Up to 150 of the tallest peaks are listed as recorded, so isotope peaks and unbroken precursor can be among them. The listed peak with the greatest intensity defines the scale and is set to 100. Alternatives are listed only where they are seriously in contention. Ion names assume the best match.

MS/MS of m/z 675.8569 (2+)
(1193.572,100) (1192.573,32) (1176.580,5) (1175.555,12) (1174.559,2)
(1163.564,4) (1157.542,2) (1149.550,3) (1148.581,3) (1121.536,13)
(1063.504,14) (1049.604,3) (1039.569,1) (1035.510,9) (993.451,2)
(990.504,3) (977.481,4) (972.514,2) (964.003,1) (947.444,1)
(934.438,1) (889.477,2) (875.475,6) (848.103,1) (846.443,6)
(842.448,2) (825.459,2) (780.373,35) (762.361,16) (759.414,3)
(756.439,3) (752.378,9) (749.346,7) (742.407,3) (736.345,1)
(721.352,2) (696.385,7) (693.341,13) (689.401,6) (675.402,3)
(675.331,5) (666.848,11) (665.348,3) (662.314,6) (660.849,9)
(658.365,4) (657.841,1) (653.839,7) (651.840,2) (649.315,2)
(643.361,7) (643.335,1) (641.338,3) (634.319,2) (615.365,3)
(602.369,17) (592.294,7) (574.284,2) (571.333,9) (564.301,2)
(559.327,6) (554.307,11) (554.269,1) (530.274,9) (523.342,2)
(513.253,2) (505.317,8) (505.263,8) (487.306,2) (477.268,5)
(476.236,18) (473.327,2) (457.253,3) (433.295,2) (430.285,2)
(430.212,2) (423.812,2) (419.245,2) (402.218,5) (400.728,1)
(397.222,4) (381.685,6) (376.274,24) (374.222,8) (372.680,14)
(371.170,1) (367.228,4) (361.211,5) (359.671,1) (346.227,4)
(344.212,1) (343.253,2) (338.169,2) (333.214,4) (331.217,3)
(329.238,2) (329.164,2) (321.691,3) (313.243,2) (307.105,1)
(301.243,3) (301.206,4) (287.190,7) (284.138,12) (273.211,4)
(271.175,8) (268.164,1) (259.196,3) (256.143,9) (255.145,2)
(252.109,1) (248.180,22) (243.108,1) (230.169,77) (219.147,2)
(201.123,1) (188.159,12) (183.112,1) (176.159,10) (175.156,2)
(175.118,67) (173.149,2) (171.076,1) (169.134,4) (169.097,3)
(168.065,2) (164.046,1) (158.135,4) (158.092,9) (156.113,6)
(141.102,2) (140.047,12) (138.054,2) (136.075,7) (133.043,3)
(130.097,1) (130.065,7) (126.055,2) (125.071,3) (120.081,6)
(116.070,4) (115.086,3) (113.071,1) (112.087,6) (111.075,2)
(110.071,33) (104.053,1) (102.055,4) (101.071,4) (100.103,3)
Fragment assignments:
175.118,y(1)
571.333,y(4)
658.365,y(5)
759.414,y(6)
846.443,y(7)
977.481,y(8)
287.190,b(1)
374.222,b(2)
505.263,b(3)
592.294,b(4)
693.341,b(5)
780.373,b(6)
1063.504,b(8)
1176.580,b(9)
158.092,y(1)-NH3
271.175,y(2)-NH3
457.253,y(3)-NH3
554.307,y(4)-NH3
641.338,y(5)-NH3
574.284,b(4)-H2O
762.361,b(6)-H2O
259.196,a(1)
346.227,a(2)
477.268,a(3)
564.301,a(4)
665.348,a(5)
752.378,a(6)
1035.510,a(8)
666.848,parent-H2O++
371.170,internal SPW
397.222,internal PWL
104.053,immonium M
112.087,immonium R-NH3
230.169,whole tag
Match: (tmt)-GSMSTSPWLR (prob. 99%)
PTMs: a TMT 6/10/11-plex tag on the N-terminus | Theoretical neutral mass: 1349.6965 Da | Intensity explained: 37% | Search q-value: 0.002 | Residues the ladder does not order: P7-W8

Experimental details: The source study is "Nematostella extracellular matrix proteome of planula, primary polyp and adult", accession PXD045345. The origin of the sample is Nematostella vectensis. Experimental condition: material: decellularized mesoglea (extracellular matrix). Digestion protease: trypsin. Data acquired on Q Exactive.